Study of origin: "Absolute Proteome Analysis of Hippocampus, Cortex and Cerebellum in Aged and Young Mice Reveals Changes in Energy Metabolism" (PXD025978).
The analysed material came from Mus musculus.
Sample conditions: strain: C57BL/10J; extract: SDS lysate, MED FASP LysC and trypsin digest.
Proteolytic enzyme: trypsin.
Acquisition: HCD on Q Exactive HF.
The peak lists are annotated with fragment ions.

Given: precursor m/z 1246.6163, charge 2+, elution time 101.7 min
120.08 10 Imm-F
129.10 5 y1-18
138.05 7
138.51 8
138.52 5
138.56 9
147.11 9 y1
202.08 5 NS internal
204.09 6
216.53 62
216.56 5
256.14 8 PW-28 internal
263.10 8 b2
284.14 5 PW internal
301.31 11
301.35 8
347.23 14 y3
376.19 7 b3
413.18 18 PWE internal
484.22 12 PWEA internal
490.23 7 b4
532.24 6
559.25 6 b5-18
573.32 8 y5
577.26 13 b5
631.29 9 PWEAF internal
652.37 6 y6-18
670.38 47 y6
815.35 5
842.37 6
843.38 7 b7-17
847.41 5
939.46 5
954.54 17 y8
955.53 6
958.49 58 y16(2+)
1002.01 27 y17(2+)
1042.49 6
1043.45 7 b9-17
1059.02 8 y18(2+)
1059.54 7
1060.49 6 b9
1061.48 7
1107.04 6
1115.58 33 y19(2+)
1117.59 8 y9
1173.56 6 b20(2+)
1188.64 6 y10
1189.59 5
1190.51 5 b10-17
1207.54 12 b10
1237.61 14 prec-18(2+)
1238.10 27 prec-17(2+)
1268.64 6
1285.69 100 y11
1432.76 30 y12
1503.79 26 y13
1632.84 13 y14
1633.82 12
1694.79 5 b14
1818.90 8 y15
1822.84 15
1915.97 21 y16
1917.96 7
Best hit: FDLNSPWEAFPAYRQPPESLK
Estimated confidence: secure
Modifications: none
Elemental formula: C117H166N28O33
Monoisotopic mass: 2491.2172 Da
Precursor error: +0.3 ppm
Intensity explained: 74%
Bonds covered: 17 of 20
Organism: Mus musculus
Neutral mass: 2491.218 Da